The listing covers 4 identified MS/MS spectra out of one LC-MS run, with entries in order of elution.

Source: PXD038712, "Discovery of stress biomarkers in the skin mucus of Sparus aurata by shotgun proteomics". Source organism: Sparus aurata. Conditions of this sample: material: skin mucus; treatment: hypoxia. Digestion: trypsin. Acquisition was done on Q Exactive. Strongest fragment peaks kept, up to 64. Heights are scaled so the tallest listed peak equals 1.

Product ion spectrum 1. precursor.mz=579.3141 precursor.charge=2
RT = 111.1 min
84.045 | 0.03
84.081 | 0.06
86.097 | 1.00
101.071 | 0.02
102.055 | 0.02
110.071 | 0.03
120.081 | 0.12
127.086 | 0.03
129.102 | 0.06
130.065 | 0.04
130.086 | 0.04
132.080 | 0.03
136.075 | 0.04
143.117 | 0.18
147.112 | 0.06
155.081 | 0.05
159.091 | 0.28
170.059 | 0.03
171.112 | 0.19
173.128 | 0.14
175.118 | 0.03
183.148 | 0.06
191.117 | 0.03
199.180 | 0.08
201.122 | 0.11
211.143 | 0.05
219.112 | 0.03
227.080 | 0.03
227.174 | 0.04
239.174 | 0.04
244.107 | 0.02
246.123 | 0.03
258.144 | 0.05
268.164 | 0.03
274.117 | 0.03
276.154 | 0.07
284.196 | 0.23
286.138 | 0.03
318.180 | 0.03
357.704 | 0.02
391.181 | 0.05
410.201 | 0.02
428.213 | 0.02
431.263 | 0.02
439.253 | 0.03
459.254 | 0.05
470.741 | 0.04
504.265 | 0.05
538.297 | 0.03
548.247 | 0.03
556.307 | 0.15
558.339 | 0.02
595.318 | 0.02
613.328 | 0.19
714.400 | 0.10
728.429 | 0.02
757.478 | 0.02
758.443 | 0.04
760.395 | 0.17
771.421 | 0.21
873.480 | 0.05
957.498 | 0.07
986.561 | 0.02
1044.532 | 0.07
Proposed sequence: ISWGPLLDEK
Confidence: confident
Also possible: none found
Bond coverage: 8 of 9
Species: Sparus aurata
Peak assignments:
84.045 | 0.03 (imm E-H2O)
84.081 | 0.06 (imm K-NH3)
86.097 | 1.00 (imm L/I)
101.071 | 0.02 (?)
102.055 | 0.02 (imm E)
110.071 | 0.03 (?)
120.081 | 0.12 (?)
127.086 | 0.03 (internal GP-CO)
129.102 | 0.06 (y1-H2O+)
130.065 | 0.04 (?)
130.086 | 0.04 (y1-NH3+)
132.080 | 0.03 (?)
136.075 | 0.04 (?)
143.117 | 0.18 (?)
147.112 | 0.06 (y1+)
155.081 | 0.05 (internal GP)
159.091 | 0.28 (imm W)
170.059 | 0.03 (?)
171.112 | 0.19 (?)
173.128 | 0.14 (a2+)
175.118 | 0.03 (?)
183.148 | 0.06 (internal PL-CO)
191.117 | 0.03 (?)
199.180 | 0.08 (internal LL-CO)
201.122 | 0.11 (b2+)
211.143 | 0.05 (internal PL)
219.112 | 0.03 (?)
227.080 | 0.03 (?)
227.174 | 0.04 (internal LL)
239.174 | 0.04 (?)
244.107 | 0.02 (internal WG)
246.123 | 0.03 (internal SW-CO)
258.144 | 0.05 (y2-H2O+)
268.164 | 0.03 (internal GPL)
274.117 | 0.03 (internal SW)
276.154 | 0.07 (y2+)
284.196 | 0.23 (?)
286.138 | 0.03 (?)
318.180 | 0.03 (?)
357.704 | 0.02 (y6++)
391.181 | 0.05 (y3+)
410.201 | 0.02 (?)
428.213 | 0.02 (?)
431.263 | 0.02 (?)
439.253 | 0.03 (internal PLLD)
459.254 | 0.05 (?)
470.741 | 0.04 (y8-NH3++)
504.265 | 0.05 (y4+)
538.297 | 0.03 (?)
548.247 | 0.03 (?)
556.307 | 0.15 (?)
558.339 | 0.02 (?)
595.318 | 0.02 (?)
613.328 | 0.19 (?)
714.400 | 0.10 (y6+)
728.429 | 0.02 (?)
757.478 | 0.02 (?)
758.443 | 0.04 (?)
760.395 | 0.17 (?)
771.421 | 0.21 (y7+)
873.480 | 0.05 (?)
957.498 | 0.07 (y8+)
986.561 | 0.02 (?)
1044.532 | 0.07 (y9+)
Likely also present: GILLFGPPGTGK, 2+, precursor 578.84. Ions: b2+ 171.112, b3+ 284.196, y5+ 459.254, y6+ 556.307, y7+ 613.328, y8+ 760.395, y9+ 873.480, y10+ 986.561

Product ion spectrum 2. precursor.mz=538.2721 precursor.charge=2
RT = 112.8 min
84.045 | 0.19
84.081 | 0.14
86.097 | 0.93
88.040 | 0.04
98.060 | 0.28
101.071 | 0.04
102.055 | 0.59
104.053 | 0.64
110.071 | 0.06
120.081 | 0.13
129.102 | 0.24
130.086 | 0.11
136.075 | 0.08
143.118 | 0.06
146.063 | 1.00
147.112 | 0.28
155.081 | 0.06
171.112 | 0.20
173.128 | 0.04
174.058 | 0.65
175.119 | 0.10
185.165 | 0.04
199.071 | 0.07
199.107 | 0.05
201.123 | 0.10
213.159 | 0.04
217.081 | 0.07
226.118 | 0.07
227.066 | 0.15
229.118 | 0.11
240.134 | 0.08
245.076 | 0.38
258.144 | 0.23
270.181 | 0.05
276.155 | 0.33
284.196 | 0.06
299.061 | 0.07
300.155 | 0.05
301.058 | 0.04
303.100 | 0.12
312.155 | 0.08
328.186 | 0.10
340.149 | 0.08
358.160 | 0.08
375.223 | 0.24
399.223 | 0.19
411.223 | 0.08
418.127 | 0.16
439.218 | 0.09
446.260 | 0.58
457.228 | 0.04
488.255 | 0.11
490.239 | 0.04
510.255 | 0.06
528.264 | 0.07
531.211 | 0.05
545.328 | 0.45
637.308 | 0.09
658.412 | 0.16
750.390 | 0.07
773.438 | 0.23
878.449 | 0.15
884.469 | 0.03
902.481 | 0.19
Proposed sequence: (+42.01)-MEDIVAVEK
Confidence: confident
Also possible: none found
Bond coverage: 8 of 8
Species: Sparus aurata
Peak assignments:
84.045 | 0.19 (imm E-H2O)
84.081 | 0.14 (imm K-NH3)
86.097 | 0.93 (imm L/I)
88.040 | 0.04 (imm D)
98.060 | 0.28 (?)
101.071 | 0.04 (?)
102.055 | 0.59 (imm E)
104.053 | 0.64 (imm M)
110.071 | 0.06 (?)
120.081 | 0.13 (?)
129.102 | 0.24 (y1-H2O+)
130.086 | 0.11 (y1-NH3+)
136.075 | 0.08 (?)
143.118 | 0.06 (internal VA-CO)
146.063 | 1.00 (a1+)
147.112 | 0.28 (y1+)
155.081 | 0.06 (?)
171.112 | 0.20 (internal VA)
173.128 | 0.04 (?)
174.058 | 0.65 (b1+)
175.119 | 0.10 (?)
185.165 | 0.04 (internal IV-CO)
199.071 | 0.07 (?)
199.107 | 0.05 (?)
201.123 | 0.10 (internal DI-CO)
213.159 | 0.04 (internal IV)
217.081 | 0.07 (internal ED-CO)
226.118 | 0.07 (?)
227.066 | 0.15 (internal ED-H2O)
229.118 | 0.11 (internal DI)
240.134 | 0.08 (?)
245.076 | 0.38 (internal ED)
258.144 | 0.23 (y2-H2O+)
270.181 | 0.05 (internal VAV)
276.155 | 0.33 (y2+)
284.196 | 0.06 (internal IVA)
299.061 | 0.07 (?)
300.155 | 0.05 (internal AVE)
301.058 | 0.04 (?)
303.100 | 0.12 (b2+)
312.155 | 0.08 (?)
328.186 | 0.10 (internal DIV)
340.149 | 0.08 (internal EDI-H2O)
358.160 | 0.08 (internal EDI)
375.223 | 0.24 (y3+)
399.223 | 0.19 (internal DIVA)
411.223 | 0.08 (?)
418.127 | 0.16 (b3+)
439.218 | 0.09 (?)
446.260 | 0.58 (y4+)
457.228 | 0.04 (internal EDIV)
488.255 | 0.11 (?)
490.239 | 0.04 (?)
510.255 | 0.06 (?)
528.264 | 0.07 (?)
531.211 | 0.05 (b4+)
545.328 | 0.45 (y5+)
637.308 | 0.09 (?)
658.412 | 0.16 (y6+)
750.390 | 0.07 (?)
773.438 | 0.23 (y7+)
878.449 | 0.15 (?)
884.469 | 0.03 (y8-H2O+)
902.481 | 0.19 (y8+)

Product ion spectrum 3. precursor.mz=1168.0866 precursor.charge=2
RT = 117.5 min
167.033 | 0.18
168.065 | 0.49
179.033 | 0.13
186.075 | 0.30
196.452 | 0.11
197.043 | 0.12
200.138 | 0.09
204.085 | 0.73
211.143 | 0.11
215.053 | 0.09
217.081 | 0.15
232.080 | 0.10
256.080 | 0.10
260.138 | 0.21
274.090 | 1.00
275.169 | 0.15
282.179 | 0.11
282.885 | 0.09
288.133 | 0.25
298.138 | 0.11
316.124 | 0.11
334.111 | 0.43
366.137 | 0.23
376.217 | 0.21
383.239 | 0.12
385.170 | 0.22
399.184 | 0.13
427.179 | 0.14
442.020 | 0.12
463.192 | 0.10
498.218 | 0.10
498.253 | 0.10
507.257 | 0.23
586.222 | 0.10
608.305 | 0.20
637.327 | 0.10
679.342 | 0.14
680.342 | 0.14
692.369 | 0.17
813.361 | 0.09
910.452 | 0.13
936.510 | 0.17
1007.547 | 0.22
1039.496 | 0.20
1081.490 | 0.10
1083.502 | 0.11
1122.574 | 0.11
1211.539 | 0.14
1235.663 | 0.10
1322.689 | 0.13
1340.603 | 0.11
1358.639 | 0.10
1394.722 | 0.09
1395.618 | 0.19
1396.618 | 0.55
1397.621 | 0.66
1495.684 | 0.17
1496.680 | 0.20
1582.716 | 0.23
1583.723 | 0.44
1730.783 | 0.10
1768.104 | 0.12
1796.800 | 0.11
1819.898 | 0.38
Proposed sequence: TDVSLPEAEASLDAPDIDIHVK
Confidence: fairly confident
Also possible: none found
Bond coverage: 8 of 21
Species: Sparus aurata
Peak assignments:
167.033 | 0.18 (?)
168.065 | 0.49 (?)
179.033 | 0.13 (?)
186.075 | 0.30 (?)
196.452 | 0.11 (?)
197.043 | 0.12 (?)
200.138 | 0.09 (?)
204.085 | 0.73 (?)
211.143 | 0.11 (?)
215.053 | 0.09 (?)
217.081 | 0.15 (b2+)
232.080 | 0.10 (?)
256.080 | 0.10 (?)
260.138 | 0.21 (?)
274.090 | 1.00 (?)
275.169 | 0.15 (?)
282.179 | 0.11 (?)
282.885 | 0.09 (?)
288.133 | 0.25 (?)
298.138 | 0.11 (b3-H2O+)
316.124 | 0.11 (?)
334.111 | 0.43 (?)
366.137 | 0.23 (?)
376.217 | 0.21 (?)
383.239 | 0.12 (y3+)
385.170 | 0.22 (b4-H2O+)
399.184 | 0.13 (?)
427.179 | 0.14 (?)
442.020 | 0.12 (?)
463.192 | 0.10 (?)
498.218 | 0.10 (?)
498.253 | 0.10 (b5-H2O+)
507.257 | 0.23 (?)
586.222 | 0.10 (?)
608.305 | 0.20 (?)
637.327 | 0.10 (?)
679.342 | 0.14 (?)
680.342 | 0.14 (?)
692.369 | 0.17 (?)
813.361 | 0.09 (?)
910.452 | 0.13 (y17++)
936.510 | 0.17 (y8+)
1007.547 | 0.22 (y9+)
1039.496 | 0.20 (?)
1081.490 | 0.10 (?)
1083.502 | 0.11 (?)
1122.574 | 0.11 (y10+)
1211.539 | 0.14 (?)
1235.663 | 0.10 (y11+)
1322.689 | 0.13 (y12+)
1340.603 | 0.11 (?)
1358.639 | 0.10 (?)
1394.722 | 0.09 (?)
1395.618 | 0.19 (?)
1396.618 | 0.55 (?)
1397.621 | 0.66 (?)
1495.684 | 0.17 (?)
1496.680 | 0.20 (?)
1582.716 | 0.23 (?)
1583.723 | 0.44 (?)
1730.783 | 0.10 (?)
1768.104 | 0.12 (?)
1796.800 | 0.11 (?)
1819.898 | 0.38 (y17+)

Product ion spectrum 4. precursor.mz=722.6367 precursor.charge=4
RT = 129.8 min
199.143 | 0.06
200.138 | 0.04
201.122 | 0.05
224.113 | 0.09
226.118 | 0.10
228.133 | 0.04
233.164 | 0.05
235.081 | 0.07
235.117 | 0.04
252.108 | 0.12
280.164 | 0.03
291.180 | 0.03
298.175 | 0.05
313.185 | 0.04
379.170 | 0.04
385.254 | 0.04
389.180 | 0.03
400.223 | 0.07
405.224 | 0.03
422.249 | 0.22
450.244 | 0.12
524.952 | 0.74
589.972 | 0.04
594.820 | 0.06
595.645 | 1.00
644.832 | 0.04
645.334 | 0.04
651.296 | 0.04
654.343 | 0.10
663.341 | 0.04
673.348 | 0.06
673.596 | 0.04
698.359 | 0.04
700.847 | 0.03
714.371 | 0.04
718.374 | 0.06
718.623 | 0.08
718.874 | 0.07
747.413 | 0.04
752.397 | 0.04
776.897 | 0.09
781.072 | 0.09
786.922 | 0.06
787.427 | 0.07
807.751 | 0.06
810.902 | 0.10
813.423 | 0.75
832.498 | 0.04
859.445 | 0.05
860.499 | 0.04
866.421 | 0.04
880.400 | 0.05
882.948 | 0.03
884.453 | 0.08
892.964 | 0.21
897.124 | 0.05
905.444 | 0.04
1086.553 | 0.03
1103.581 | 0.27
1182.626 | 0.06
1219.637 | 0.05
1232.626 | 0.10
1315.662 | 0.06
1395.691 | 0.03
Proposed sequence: VVNHPSLIQDPDVREFLEREELPR
Confidence: fairly confident
Also possible: none found
Bond coverage: 11 of 23
Species: Sparus aurata
Peak assignments:
199.143 | 0.06 (b2+)
200.138 | 0.04 (?)
201.122 | 0.05 (internal SL)
224.113 | 0.09 (internal NH-CO)
226.118 | 0.10 (?)
228.133 | 0.04 (?)
233.164 | 0.05 (?)
235.081 | 0.07 (?)
235.117 | 0.04 (internal HP)
252.108 | 0.12 (internal NH)
280.164 | 0.03 (internal PSL-H2O)
291.180 | 0.03 (?)
298.175 | 0.05 (internal PSL)
313.185 | 0.04 (b3+)
379.170 | 0.04 (?)
385.254 | 0.04 (y3+)
389.180 | 0.03 (?)
400.223 | 0.07 (y6++)
405.224 | 0.03 (?)
422.249 | 0.22 (a4+)
450.244 | 0.12 (b4+)
524.952 | 0.74 (y12+++)
589.972 | 0.04 (?)
594.820 | 0.06 (y9++)
595.645 | 1.00 (y14+++)
644.832 | 0.04 (?)
645.334 | 0.04 (?)
651.296 | 0.04 (?)
654.343 | 0.10 (internal PSLIQD)
663.341 | 0.04 (?)
673.348 | 0.06 (?)
673.596 | 0.04 (?)
698.359 | 0.04 (?)
700.847 | 0.03 (?)
714.371 | 0.04 (y17+++)
718.374 | 0.06 (precursor-NH3++++)
718.623 | 0.08 (precursor-NH3++++ 13C)
718.874 | 0.07 (precursor-NH3++++ 13C2)
747.413 | 0.04 (b7+)
752.397 | 0.04 (?)
776.897 | 0.09 (?)
781.072 | 0.09 (y19+++)
786.922 | 0.06 (y12++)
787.427 | 0.07 (y12++ 13C)
807.751 | 0.06 (?)
810.902 | 0.10 (?)
813.423 | 0.75 (y20+++)
832.498 | 0.04 (a8+)
859.445 | 0.05 (?)
860.499 | 0.04 (b8+)
866.421 | 0.04 (?)
880.400 | 0.05 (?)
882.948 | 0.03 (?)
884.453 | 0.08 (y14-NH3++)
892.964 | 0.21 (y14++)
897.124 | 0.05 (y22+++)
905.444 | 0.04 (?)
1086.553 | 0.03 (b10-NH3+)
1103.581 | 0.27 (b10+)
1182.626 | 0.06 (b11-H2O+)
1219.637 | 0.05 (y20++)
1232.626 | 0.10 (?)
1315.662 | 0.06 (b12+)
1395.691 | 0.03 (?)